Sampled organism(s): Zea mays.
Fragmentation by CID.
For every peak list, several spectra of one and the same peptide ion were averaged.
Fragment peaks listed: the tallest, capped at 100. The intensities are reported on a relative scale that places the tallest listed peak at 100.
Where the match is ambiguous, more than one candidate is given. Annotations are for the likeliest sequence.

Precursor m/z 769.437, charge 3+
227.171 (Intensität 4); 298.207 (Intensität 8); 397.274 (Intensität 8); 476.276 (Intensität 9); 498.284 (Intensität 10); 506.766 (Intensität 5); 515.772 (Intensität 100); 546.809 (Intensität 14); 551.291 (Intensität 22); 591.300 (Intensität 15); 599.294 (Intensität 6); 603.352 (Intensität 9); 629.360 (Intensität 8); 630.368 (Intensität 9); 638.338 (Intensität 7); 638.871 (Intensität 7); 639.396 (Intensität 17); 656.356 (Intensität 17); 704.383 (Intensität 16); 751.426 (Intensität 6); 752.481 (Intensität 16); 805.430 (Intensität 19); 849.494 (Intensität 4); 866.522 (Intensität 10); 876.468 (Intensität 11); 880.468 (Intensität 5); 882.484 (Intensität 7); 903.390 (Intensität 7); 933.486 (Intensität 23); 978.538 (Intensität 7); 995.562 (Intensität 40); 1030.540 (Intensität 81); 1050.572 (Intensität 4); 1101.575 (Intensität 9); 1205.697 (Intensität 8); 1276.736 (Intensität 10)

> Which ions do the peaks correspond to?
476.276 → y4
591.300 → y5 +D
704.383 → y6 +L
805.430 → y7 +T
876.468 → y8 +A
933.486 → y9 +G
1030.540 → y10 +P
515.772 → y10^2
1101.575 → y11 +A
551.291 → y11^2
656.356 → y13^2 +PL
227.171 → b2 +LL
298.207 → b3 +A
397.274 → b4 +V
639.396 → b6 +EL
752.481 → b7 +L
866.522 → b8 +N
995.562 → b9 +E
1205.697 → b11 +PL
1276.736 → b12 +A
506.766 → y10-H2O^2
849.494 → b8-NH3
978.538 → b9-NH3

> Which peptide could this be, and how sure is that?
#1 LLAVELLNEPLAPGATLDSLTR | 99%

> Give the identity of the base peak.
The peak at m/z 515.772 is the ion y10^2, which here means the last 10 residues (PGATLDSLTR), charge 2+.

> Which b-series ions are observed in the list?
b2, b3, b4, b6, b7, b8, b9, b11 and b12.